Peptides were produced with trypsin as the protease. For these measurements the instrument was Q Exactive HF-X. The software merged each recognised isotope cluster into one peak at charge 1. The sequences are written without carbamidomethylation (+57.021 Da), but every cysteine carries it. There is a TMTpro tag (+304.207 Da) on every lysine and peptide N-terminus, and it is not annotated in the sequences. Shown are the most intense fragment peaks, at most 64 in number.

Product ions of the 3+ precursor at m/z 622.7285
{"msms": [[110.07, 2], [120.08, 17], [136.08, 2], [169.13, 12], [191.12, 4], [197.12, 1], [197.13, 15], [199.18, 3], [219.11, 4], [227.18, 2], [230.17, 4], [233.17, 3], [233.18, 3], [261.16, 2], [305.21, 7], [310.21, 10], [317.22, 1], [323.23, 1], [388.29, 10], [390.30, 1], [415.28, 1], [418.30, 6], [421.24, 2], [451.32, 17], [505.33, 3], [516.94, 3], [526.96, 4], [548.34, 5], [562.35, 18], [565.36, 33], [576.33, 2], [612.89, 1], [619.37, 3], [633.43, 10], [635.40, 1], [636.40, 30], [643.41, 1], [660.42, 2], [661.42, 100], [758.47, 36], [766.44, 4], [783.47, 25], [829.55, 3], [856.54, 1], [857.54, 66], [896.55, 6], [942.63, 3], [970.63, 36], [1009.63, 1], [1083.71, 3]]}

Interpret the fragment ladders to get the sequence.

Neutral precursor mass: 1865.164 Da, from m/z 622.7285 at charge 3+.

With water plus a proton (19.018) as the starting point, the y ladder from the C-terminus reads:
y1 451.32: +432.30 = K(+304.21)
y2 565.36: +114.04 = N
y3 636.40: +71.04 = A
y4 783.47: +147.07 = F
y5 896.55: +113.08 = L/I
y6 1009.63: +113.08 = L/I
Delta mass, final y ion to intact peptide (MH+): 856.54 = an unresolved gap

b ladder (N-terminus first), start = proton (1.007):
b1 418.30: +417.29 = L/I with the terminal +304.21
b2 505.33: +87.03 = S
b3 562.35: +57.02 = G
b4 661.42: +99.07 = V
b5 758.47: +97.05 = P
b6 857.54: +99.07 = V
b7 970.63: +113.09 = L/I
b8 1083.71: +113.08 = L/I

Spectrum assigned to LSGVPVLIFANK (calc. 1865.164 Da). The steps do not tell L from I, so the letters chosen there are not shown by the ladders.

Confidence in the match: 99%
Peak labels:
mz,ion
661.42,b4+
857.54,b6+
970.63,b7+
758.47,b5+
565.36,y2+
636.40,y3+
783.47,y4+
562.35,b3+
451.32,y1+
120.08,imm(F)
197.13,internal-VP
169.13,internal-VP-CO
310.21,internal-PVL
633.43,a4+
305.21,tag ion
418.30,b1+
896.55,y5+
548.34,y2-NH3+
219.11,internal-FA
766.44,y4-NH3+
191.12,internal-FA-CO
233.17,internal-IF-CO
829.55,a6+
619.37,y3-NH3+
199.18,internal-LI-CO
505.33,b2+
942.63,a7+
1083.71,b8+
261.16,internal-IF
227.18,internal-LI
390.30,a1+
1009.63,y6+
643.41,b4-H2O+